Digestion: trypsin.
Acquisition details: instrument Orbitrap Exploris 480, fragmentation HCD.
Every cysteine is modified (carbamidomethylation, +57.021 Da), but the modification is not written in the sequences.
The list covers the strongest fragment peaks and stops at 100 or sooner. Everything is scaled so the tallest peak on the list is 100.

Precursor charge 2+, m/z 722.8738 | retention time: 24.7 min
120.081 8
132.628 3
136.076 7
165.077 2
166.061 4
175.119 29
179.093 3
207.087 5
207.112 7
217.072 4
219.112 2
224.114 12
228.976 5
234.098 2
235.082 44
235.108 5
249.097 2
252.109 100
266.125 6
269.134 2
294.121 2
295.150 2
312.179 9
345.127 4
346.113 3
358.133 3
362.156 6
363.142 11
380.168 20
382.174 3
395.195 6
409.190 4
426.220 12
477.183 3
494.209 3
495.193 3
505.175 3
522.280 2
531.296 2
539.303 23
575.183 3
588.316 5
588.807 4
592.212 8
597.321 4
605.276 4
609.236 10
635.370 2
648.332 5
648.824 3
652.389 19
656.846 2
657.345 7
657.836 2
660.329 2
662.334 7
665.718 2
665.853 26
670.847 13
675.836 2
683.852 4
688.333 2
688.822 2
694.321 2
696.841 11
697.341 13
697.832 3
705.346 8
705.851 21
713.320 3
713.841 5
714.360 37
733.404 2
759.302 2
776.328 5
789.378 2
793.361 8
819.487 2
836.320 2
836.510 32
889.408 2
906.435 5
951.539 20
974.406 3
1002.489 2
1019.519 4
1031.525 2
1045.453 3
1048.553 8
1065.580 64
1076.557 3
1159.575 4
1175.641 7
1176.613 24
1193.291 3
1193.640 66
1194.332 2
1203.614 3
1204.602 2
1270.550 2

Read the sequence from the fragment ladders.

The precursor ion at m/z 722.8738 carries charge 2+, so its neutral mass is 1443.733 Da.

Series: y; read from: C-terminus; start: water plus a proton (19.018):
y1 175.119: +156.101 = R
y2 312.179: +137.060 = H
y3 426.220: +114.041 = N
y4 539.303: +113.083 = L/I
y5 652.389: +113.086 = L/I
y7 836.510: +184.121 = a mass that would fit A + L/I
y8 951.539: +115.029 = D
y9 1065.580: +114.041 = N
y10 1193.640: +128.060 = Q
The last y ion falls 251.10 short of MH+, which corresponds to a mass that would fit H + N

b series, read from the N-terminus, beginning at a proton (1.007):
b2 252.109: +251.102 = a mass that would fit H + N
b3 380.168: +128.059 = Q
b4 494.209: +114.041 = N
b5 609.236: +115.027 = D
b7 793.361: +184.125 = a mass that would fit A + L/I
b8 906.435: +113.074 = L/I
b9 1019.519: +113.084 = L/I
Last b -> MH+ - H2O (whole peptide): 407.21 = an open gap

Combined: [251.102 Da]QND[184.125 Da]LLNHR. These steps give only the mass of each gap. Any L could be I.

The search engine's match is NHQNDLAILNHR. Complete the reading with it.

Gap 251.102 -> NH (251.102)
Gap 184.125 -> LA (184.121)
The peptide's calculated mass is 1443.733 Da.

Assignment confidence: 0.99
Annotation: 175.119: y1 +R, 312.179: y2 +H, 426.220: y3 +N, 539.303: y4 +L, 652.389: y5 +I, 836.510: y7 +LA, 951.539: y8 +D, 1065.580: y9 +N, 1193.640: y10 +Q, 597.321: y10^2+, 665.853: y11^2+ +H, 252.109: b2 +NH, 380.168: b3 +Q, 494.209: b4 +N, 609.236: b5 +D, 793.361: b7 +LA, 906.435: b8 +I, 1019.519: b9 +L, 295.150: y2-NH3, 409.190: y3-NH3, 522.280: y4-NH3, 635.370: y5-NH3, 819.487: y7-NH3, 1048.553: y9-NH3, 1175.641: y10-H2O, 1176.613: y10-NH3, 588.316: y10-H2O^2+, 588.807: y10-NH3^2+, 656.846: y11-H2O^2+, 657.345: y11-NH3^2+, 234.098: b2-H2O, 235.082: b2-NH3, 362.156: b3-H2O, 363.142: b3-NH3, 477.183: b4-NH3, 592.212: b5-NH3, 776.328: b7-NH3, 889.408: b8-NH3, 1002.489: b9-NH3, 224.114: a2, 714.360: p-NH3^2+, 266.125: int(HQ), 358.133: int(QND), 495.193: int(HQND)